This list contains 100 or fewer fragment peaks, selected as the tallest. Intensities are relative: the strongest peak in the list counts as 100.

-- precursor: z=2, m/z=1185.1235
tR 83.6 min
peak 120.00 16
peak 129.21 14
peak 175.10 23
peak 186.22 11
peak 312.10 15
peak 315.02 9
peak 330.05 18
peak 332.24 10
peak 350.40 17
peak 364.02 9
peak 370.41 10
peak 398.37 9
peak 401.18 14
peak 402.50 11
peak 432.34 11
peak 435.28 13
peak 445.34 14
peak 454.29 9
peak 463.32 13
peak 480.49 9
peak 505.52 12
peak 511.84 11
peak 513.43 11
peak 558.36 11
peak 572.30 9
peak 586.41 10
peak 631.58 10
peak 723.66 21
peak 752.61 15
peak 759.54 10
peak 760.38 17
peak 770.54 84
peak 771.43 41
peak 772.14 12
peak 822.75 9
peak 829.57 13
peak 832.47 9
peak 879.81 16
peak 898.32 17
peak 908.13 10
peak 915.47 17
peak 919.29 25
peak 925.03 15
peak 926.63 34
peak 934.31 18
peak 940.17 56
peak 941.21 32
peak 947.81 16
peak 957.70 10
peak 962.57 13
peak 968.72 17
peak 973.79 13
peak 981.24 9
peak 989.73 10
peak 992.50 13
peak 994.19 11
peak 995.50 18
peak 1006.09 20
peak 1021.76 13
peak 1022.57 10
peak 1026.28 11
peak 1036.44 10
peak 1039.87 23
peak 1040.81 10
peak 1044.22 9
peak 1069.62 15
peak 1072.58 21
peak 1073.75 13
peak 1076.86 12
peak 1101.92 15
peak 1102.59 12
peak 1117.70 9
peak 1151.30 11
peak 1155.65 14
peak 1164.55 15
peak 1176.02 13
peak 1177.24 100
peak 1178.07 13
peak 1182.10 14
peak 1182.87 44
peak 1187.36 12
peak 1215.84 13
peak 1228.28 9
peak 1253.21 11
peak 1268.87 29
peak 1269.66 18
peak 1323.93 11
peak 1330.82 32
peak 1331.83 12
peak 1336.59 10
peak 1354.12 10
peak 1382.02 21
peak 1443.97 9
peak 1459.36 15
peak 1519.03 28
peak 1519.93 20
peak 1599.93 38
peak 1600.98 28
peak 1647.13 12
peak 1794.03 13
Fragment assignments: y1 +R (175.10) | y3 +FI (435.28) | y4 +H (572.30) | y6 +PT (770.54) | y8 +GV (926.63) | y9 +I (1039.87) | y11 +ND (1268.87) | y12 +L (1382.02) | y13 +H (1519.03) | y14 +Q (1647.13) | y15 +F (1794.03) | b6 (723.66) | b9 +QHL (1101.92) | b10 +N (1215.84) | b11 +D (1330.82) | b12 +I (1443.97) | b14 +GV (1599.93) | y6-H2O (752.61) | y9-H2O (1021.76) | b5-H2O (558.36) | y6 isotope (771.43) | y9-H2O isotope (1022.57) | y9 isotope (1040.81) | b11 isotope (1331.83) | y13 isotope (1519.93) | b14 isotope (1600.98)
Assignment: ISEFVFQHLNDIGVPTHFIR
Reliability: 99%
Modified residues: none
Monoisotopic mass: 2368.2328 Da
Explained intensity: 34%
Bonds covered: 12 of 19
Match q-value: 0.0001
Protein match: Phosphoribosylaminoimidazole-succinocarboxamide synthase (purC, B7L1X6)
Protein positions: 63-82
Observed mass: 2368.232 Da
Order not shown by the fragments: I1-V5, G13-V14, P15-T16, F18-I19

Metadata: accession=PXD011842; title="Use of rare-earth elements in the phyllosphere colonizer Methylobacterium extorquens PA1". organism=Methylorubrum extorquens PA1. Conditions of this sample: strain: PA1; material: bacterial cells. Protein cleavage by trypsin. For these measurements the instrument was Orbitrap Fusion and fragmentation was done by HCD. Fragments were measured at unit resolution, so match them within 0.5 m/z.